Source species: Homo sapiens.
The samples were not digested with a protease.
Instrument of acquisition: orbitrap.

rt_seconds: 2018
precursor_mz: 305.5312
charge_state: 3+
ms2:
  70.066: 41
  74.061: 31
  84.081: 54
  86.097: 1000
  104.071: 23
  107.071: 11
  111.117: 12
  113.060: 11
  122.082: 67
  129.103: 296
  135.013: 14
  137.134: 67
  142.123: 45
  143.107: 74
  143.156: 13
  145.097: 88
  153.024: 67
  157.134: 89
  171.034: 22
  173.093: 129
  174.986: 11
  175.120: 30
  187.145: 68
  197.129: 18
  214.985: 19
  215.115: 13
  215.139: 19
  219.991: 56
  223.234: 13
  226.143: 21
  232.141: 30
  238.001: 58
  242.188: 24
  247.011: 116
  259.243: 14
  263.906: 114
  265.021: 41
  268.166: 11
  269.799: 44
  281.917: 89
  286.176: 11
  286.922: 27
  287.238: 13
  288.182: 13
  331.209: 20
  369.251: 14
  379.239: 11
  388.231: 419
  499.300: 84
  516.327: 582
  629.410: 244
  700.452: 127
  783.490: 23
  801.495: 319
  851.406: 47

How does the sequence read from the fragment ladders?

The precursor m/z of 305.5312 at charge 3+ translates to a neutral mass of 913.572 Da.

From the C-terminus, the y series, with water plus one proton (19.018) as its origin:
y1 175.120: +156.102 = R
y2 232.141: +57.021 = G
y3 331.209: +99.068 = V
y4 388.231: +57.022 = G
y5 516.327: +128.096 = K
y6 629.410: +113.083 = L/I
y7 700.452: +71.042 = A
y8 801.495: +101.043 = T
Delta mass, final y ion to intact peptide (MH+): 113.08 = L/I

b series, read from the N-terminus, beginning at a proton (1.007):
b2 215.139: +214.132 = perhaps L/I + T (order unknown)
b3 286.176: +71.037 = A

Assigned peptide ITAIKGVGR, theoretical mass 913.571 Da. Telling L from I takes more than these masses.

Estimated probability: 0.99
Identified fragments: {"86.097": "imm. L/I", "516.327": "y5", "388.231": "y4", "801.495": "y8", "629.410": "y6", "173.093": "TA internal", "700.452": "y7", "145.097": "TA-CO internal", "499.300": "y5-NH3", "187.145": "a2", "84.081": "imm. K-NH3", "74.061": "imm. T", "175.120": "y1", "232.141": "y2", "242.188": "IK internal", "783.490": "y8-H2O", "331.209": "y3", "215.139": "b2", "197.129": "b2-H2O", "215.115": "y2-NH3", "268.166": "b3-H2O", "286.176": "b3"}